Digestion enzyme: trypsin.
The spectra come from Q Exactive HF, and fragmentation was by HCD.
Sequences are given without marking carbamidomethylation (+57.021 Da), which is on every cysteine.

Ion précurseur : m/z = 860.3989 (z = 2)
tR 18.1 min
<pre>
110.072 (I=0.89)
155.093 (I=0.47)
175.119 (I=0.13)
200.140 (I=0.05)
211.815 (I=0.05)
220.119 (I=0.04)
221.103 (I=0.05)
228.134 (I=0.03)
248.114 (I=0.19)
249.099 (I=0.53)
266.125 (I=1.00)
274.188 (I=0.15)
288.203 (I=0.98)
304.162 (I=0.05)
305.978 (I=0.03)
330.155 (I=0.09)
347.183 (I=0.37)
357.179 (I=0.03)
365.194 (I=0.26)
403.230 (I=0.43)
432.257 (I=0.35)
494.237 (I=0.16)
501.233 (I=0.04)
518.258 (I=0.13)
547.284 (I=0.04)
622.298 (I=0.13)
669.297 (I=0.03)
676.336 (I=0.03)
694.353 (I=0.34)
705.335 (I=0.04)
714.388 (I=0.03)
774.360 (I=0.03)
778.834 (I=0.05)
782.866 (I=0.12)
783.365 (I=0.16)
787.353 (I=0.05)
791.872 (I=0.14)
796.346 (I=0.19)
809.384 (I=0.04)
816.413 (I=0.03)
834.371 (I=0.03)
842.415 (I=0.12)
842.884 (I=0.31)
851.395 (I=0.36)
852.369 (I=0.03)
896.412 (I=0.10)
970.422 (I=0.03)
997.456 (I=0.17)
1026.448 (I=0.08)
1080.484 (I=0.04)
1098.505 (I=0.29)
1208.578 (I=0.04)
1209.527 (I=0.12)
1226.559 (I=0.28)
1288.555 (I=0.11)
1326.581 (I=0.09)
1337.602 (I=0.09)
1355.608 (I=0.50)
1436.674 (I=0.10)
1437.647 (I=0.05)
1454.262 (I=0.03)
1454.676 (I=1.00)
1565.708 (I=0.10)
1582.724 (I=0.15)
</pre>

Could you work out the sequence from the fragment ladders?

The precursor sits at m/z 860.3989 with charge 2+, so the neutral mass is 1718.783 Da.

Stepping through the y ions from the C-terminus, beginning from water plus a proton (19.018):
y(n) 432.257: +413.239 = a gap, not read here
y(n) 547.284: +115.027 = D
y(n) 694.353: +147.069 = F
y(n) 809.384: +115.031 = D
y(n) 896.412: +87.028 = S
y(n) 997.456: +101.044 = T
y(n) 1098.505: +101.049 = T
y(n) 1226.559: +128.054 = Q
y(n) 1355.608: +129.049 = E
y(n) 1454.676: +99.068 = V
y(n) 1582.724: +128.048 = Q
Interval from the last y ion to the full peptide (MH+): 137.07 = H

b ions read from the N-terminal end; the starting point is a proton (1.007):
b2 266.125: +265.118 = a gap consistent with H + Q
b3 365.194: +99.069 = V
b4 494.237: +129.043 = E
b5 622.298: +128.061 = Q
b(n) 1026.448: +404.150 = a gap, not read here
b(n) 1288.555: +262.107 = a gap consistent with D + F
(MH+ - H2O) less the final b ion: 413.22 = a gap, not read here

Sequence with mass gaps: HQVEQTTSDFD(413.239 Da).

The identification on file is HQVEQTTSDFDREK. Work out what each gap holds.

413.239 Da is REK, whose residues add up to 413.239.
Peptide mass: 1718.786 Da (calculated).

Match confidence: 99%
Peak annotations: imm(H) (110.072), QV-CO internal (200.140), QV internal (228.134), b2-H2O (248.114), b2-NH3 (249.099), b2 (266.125), b3-H2O (347.183), QVE internal (357.179), b3 (365.194), y3 (432.257), b4 (494.237), y4 (547.284), b5 (622.298), y11-H2O^2 (669.297), y5-H2O (676.336), y5 (694.353), b6-H2O (705.335), b13-NH3^2 (778.834), y13-H2O^2 (782.866), y13-NH3^2 (783.365), b13^2 (787.353), y13^2 (791.872), y6 (809.384), parent-H2O^2 (851.395), y7 (896.412), y8 (997.456), b9 (1026.448), y9 (1098.505), y10 (1226.559), b11 (1288.555), y11-H2O (1337.602), y11 (1355.608), y12-H2O (1436.674), y12-NH3 (1437.647), y12 (1454.676), y13-NH3 (1565.708), y13 (1582.724)